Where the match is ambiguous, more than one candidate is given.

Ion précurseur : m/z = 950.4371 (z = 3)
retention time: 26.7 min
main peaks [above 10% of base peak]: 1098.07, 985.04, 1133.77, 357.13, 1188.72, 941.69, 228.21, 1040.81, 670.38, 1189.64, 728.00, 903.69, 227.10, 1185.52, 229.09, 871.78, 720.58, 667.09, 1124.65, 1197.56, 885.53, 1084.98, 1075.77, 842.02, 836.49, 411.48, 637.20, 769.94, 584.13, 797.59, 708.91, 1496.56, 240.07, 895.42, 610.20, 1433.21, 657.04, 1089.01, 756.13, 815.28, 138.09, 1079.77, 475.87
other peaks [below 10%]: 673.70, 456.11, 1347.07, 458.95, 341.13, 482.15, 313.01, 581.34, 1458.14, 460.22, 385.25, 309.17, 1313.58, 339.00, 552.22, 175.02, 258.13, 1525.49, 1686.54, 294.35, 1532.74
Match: VEQVQAPEPESSEQEMEDHPVAQQK, 0.90
Modified residues: none; Molecular formula: C118H185N33O47S; Calculated mass: 2848.2821 Da; Intensity explained: 46%; Bonds covered: 11 of 24; Measured neutral mass: 2848.289 Da
Annotation:
m/z 1098.07: y19++
m/z 985.04: y17++
m/z 1133.77: y20++
m/z 357.13: b3+
m/z 1188.72: b21++
m/z 670.38: y6+
m/z 871.78: y15++
m/z 720.58: y12++
m/z 1124.65: y20-H2O++
m/z 1197.56: y21++
m/z 637.20: b6-H2O+
m/z 769.94: b14++
m/z 584.13: b5+
m/z 1089.01: y19-H2O++
m/z 756.13: y20+++
m/z 138.09: y2++
m/z 456.11: b4+ or y4-H2O+
m/z 385.25: y3-H2O+
m/z 339.00: b3-H2O+
m/z 258.13: y2-NH3+

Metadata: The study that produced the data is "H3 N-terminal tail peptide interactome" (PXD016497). Biological source: Xenopus laevis. Digestion protease: trypsin. Instrument and fragmentation method: Orbitrap Fusion, HCD. Fragment masses are of low resolution, good to about 0.5 m/z.